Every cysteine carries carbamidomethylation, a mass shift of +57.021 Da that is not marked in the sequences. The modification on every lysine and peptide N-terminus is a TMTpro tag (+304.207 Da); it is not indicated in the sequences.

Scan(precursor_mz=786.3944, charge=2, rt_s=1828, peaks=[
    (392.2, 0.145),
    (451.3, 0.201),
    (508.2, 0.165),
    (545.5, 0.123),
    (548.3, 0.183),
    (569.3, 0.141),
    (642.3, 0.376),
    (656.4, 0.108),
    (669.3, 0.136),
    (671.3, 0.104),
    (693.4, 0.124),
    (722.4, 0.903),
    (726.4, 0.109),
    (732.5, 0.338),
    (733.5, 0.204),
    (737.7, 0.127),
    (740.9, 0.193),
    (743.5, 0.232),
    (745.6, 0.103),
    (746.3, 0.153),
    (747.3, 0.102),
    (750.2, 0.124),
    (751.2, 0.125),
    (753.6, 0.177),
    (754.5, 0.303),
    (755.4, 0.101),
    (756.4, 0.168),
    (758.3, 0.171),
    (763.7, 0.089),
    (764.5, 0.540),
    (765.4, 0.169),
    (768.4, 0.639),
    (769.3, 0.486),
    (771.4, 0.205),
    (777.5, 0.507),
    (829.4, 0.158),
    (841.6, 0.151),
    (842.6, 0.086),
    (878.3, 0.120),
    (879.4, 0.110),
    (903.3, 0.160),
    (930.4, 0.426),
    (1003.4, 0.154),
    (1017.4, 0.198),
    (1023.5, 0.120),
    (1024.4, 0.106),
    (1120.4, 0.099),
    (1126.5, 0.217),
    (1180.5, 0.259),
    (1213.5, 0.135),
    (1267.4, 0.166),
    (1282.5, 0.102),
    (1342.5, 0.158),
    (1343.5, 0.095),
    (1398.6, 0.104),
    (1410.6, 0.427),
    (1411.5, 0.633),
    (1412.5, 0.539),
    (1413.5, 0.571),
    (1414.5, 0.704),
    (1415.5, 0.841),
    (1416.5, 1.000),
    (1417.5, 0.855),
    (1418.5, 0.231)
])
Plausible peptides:
* SYNCTPVSSPR	90%
Modifications: only the fixed ones
Chemical formula: C60[13C]7H107N17[15N]2O22S
Theoretical neutral mass: 1570.7734 Da
Precursor error: +0.5 ppm
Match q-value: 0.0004
From protein: Regulatory-associated protein of mTOR (RPTOR, Q8N122)
Position in protein: 359-369
Species: Homo sapiens
Neutral mass: 1570.774 Da
Order not fixed by the main ion series: P6-V7, S9-R11
Peak annotations: y6 = 642.3; y8 = 903.3; y9 = 1017.4; y10 = 1180.5; b1 = 392.2; b3 = 669.3; b4 = 829.4; b5 = 930.4; b7 = 1126.5; b8 = 1213.5; b9-H2O = 1282.5; parent-H2O(2+) = 777.5

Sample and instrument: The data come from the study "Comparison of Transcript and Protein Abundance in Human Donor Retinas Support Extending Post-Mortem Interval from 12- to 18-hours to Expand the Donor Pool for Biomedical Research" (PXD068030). Sample from Homo sapiens. Conditions of this sample: material: retina (macular punch inferior to fovea); mixed in multiplex: post-mortem interval 12 h and 18 h, 7 donors; fraction: high pH fraction 20% acetonitrile. The digesting enzyme was trypsin. Fragmentation was carried out by CID, with Orbitrap Eclipse as the instrument. Fragment tolerance: 0.5 m/z.